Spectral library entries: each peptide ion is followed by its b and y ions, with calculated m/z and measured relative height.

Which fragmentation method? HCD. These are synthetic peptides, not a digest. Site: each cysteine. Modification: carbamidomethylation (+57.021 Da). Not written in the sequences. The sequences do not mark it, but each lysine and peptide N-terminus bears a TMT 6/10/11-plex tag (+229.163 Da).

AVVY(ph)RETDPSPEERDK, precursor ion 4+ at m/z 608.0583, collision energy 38
[301.207:3] "b1"
[324.206:7] "y3++"
[376.276:6] "y1"
[388.727:37] "y4++"
[396.214:1] "y8+++"
[400.276:4] "b2"
[449.741:3] "b5++"
[491.303:4] "y2"
[499.344:5] "b3"
[501.775:6] "y6++"
[514.262:2] "b6++"
[545.291:2] "y7++"
[564.786:2] "b7++"
[593.817:100] "y8++"
[622.300:70] "b8++"
[651.330:2] "y9++"
[701.854:1] "y10++"
[710.342:1] "y15+++"
[714.342:3] "b10++"
[742.374:1] "b4"
[766.375:1] "y11++"
[827.390:5] "b12++"

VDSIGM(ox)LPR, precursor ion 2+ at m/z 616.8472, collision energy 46
[175.119:36] "y1"
[272.172:47] "y2"
[329.239:27] "b1"
[385.256:15] "y3"
[444.266:56] "b2"
[531.298:61] "b3"
[644.382:19] "b4"
[701.403:87] "b5"
[702.397:100] "y6"

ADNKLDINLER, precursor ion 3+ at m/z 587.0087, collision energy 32
[175.119:43] "y1"
[416.234:29] "b2"
[558.327:100] "b6++"
[614.869:14] "b7++"
[644.373:43] "y5"
[671.890:43] "b8++"
[672.396:71] "y9++"
[728.432:14] "b9++"
[792.953:43] "b10++"